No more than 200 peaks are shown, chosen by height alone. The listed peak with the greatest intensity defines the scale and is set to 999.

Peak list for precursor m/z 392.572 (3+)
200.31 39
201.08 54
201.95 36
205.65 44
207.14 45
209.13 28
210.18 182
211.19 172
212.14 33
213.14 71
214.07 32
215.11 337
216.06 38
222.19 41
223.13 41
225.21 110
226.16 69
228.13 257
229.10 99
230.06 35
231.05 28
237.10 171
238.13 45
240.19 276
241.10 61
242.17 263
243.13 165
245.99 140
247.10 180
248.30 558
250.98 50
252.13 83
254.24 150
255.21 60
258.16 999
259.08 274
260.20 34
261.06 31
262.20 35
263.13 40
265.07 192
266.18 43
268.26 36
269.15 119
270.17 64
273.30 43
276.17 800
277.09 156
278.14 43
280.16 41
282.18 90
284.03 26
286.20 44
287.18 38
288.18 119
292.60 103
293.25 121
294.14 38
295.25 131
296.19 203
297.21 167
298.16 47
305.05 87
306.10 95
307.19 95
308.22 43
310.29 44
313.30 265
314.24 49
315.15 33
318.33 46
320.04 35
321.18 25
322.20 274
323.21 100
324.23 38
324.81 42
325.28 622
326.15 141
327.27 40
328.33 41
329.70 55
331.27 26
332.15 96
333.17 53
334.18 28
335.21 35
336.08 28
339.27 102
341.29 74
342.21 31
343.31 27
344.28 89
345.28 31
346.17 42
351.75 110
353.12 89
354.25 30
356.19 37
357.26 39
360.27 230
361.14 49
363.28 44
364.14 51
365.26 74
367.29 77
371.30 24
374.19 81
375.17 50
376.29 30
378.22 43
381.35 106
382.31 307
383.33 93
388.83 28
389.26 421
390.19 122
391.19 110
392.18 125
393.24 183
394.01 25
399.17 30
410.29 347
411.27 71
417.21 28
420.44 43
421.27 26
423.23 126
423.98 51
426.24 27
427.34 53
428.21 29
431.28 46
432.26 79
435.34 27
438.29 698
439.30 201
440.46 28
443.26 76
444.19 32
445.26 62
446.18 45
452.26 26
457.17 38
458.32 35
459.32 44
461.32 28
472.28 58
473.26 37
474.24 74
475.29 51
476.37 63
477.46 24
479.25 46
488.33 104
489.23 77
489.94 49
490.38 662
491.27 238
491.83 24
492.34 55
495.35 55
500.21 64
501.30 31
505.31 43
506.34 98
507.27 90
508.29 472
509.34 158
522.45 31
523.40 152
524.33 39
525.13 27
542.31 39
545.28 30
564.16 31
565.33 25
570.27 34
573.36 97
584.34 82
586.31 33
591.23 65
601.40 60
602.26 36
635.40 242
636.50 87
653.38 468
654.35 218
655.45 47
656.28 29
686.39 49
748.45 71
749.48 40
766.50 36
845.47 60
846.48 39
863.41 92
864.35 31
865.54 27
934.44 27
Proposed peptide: IKAPIYTIEK
Match confidence: secure
PTMs: none; Formula: C56H94N12O15; Intensity explained: 29%; Bond coverage: 7 of 9; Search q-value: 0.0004; Stretches of unproven order: I1-K2, E9-K10
Assigned peaks: b2-NH3 225.21; b2 242.17; y2-H2O 258.16; y2 276.17; b3-H2O 295.25; b3-NH3 296.19; b3 313.30; a4 382.31; y3 389.26; y3 isotope 390.19; b4 410.29; b4 isotope 411.27; y4 490.38; y4 isotope 491.27; b5 523.40; b5 isotope 524.33; y5 653.38; y5 isotope 654.35; y6 766.50; y7 863.41; y7 isotope 864.35

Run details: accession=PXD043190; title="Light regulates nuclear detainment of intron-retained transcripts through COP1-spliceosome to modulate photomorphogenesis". The sample analysed here came from Arabidopsis thaliana. The sample: genotype: DCS6 overexpression (YFP tag); treatment: immunoprecipitation bait DCS6 (YFP tag). Digested with trypsin. Instrument: Orbitrap Fusion (fragmentation by HCD). Fragment masses are of low resolution, good to about 0.5 m/z.